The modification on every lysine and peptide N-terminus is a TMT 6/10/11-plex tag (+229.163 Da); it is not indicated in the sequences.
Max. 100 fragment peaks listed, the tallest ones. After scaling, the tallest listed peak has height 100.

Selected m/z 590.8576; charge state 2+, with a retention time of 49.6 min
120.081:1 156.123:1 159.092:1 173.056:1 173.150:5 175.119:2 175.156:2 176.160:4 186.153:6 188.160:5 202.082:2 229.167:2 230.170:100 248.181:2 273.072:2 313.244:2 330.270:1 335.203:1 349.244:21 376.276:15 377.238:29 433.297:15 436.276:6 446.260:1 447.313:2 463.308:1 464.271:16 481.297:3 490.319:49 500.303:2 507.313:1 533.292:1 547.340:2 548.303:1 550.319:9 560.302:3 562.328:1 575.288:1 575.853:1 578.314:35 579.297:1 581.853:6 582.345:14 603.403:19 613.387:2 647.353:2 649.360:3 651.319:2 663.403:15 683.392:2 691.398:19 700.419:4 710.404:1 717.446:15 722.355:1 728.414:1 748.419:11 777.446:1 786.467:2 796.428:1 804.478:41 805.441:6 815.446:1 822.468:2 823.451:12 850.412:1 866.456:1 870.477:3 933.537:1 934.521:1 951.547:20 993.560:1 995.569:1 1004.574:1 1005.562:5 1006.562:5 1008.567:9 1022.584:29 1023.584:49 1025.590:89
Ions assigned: {"y1 +K": 376.28, "y2 +G": 433.30, "y3 +G": 490.32, "y4 +L": 603.40, "y5 +N": 717.45, "y6 +S": 804.48, "b1 +F": 377.24, "b2 +S": 464.27, "b3 +N": 578.31, "b4 +L": 691.40, "b5 +G": 748.42, "b6 +G": 805.44, "y5-NH3": 700.42, "y6-H2O": 786.47, "b2-H2O": 446.26, "b3-H2O": 560.30, "a1": 349.24, "a2": 436.28, "a3": 550.32, "a4": 663.40, "a6": 777.45, "parent-H2O²⁺": 581.85, "parent-NH3²⁺": 582.35, "int. SN": 202.08, "F immonium": 120.08, "intact tag": 230.17}
Interpretation: FSNLGGK
How sure: 99%
Backbone bonds with an ion: 6 of 6 | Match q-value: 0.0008 | From protein: ATP-dependent zinc metalloprotease YME1L (YME1L, F3YDF1) | Observed mass: 1179.701 Da | Residues the ladder does not order: none

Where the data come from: Organism(s): Drosophila melanogaster. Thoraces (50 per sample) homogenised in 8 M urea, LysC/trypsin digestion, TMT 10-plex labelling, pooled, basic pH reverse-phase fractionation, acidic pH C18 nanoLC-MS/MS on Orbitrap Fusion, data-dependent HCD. Recorded for this sample: run type: fraction series; strain: w1118; material: thorax (skeletal muscle), male; mixed conditions: age 1 week and 8 weeks; fraction: 8. Enzyme used for proteolysis: trypsin. How were the spectra acquired? On Orbitrap Fusion, using HCD.